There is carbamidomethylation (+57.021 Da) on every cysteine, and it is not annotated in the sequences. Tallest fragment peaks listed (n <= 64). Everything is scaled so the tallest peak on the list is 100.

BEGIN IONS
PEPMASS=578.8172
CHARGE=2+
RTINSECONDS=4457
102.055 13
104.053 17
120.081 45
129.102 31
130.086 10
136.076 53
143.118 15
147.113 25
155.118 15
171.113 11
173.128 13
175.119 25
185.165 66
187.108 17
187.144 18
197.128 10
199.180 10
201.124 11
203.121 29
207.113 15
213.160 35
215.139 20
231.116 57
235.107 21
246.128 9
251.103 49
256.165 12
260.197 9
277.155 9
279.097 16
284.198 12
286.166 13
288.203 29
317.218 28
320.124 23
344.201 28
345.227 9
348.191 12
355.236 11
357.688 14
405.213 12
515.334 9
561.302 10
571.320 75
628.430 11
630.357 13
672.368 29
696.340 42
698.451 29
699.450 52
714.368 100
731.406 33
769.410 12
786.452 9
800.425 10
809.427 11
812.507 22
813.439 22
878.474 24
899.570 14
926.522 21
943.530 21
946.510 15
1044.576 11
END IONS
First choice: VMIVPAWQGR
How sure: 90%
Alternative assignments: none close
Error: -2.1 ppm; Backbone bonds with an ion: 4 of 9; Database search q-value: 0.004; Source protein: Uncharacterized protein (DWX27_16305, A0AAQ0RS18); Organism: Bacteroides intestinalis
Peak labels: M immonium at 104.053 | y1 at 175.119 | a2 at 203.121 | b2 at 231.116 | b3 at 344.201 | y6 2+ at 357.688 | y6 at 714.368 | y7 at 813.439 | y8 at 926.522

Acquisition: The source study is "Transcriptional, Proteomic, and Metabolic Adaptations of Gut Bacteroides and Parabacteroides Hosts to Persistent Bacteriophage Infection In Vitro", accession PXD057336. Proteolysis: trypsin. Tandem mass spectra were obtained on Orbitrap Exploris 480 by means of HCD fragmentation.